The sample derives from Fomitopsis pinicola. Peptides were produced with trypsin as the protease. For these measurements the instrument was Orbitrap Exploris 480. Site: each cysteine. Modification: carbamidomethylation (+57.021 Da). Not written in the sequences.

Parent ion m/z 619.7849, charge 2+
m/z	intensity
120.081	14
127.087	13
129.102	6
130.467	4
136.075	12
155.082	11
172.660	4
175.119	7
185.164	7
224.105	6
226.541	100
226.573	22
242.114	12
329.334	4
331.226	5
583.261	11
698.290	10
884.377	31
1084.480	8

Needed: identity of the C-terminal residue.
The residue is arginine (R).

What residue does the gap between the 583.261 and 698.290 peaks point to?
The gap comes to 115.029. The residue that fits is aspartate (D), residue mass 115.027.

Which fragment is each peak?
y1 +R (175.12), y4 +TFC (583.26), y5 +D (698.29), y6 +W (884.38), y8 +SI (1084.48), b2 +GP (155.08), b3 +S (242.11), b3-H2O (224.11), a2 (127.09), F immonium (120.08)

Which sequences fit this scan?
  GPSIWDTFCR (confidence 0.99)

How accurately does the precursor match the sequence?
Since the calculated m/z is 619.7848, the error works out to +0.2 ppm.

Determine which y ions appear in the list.
y1, y4, y5, y6 and y8.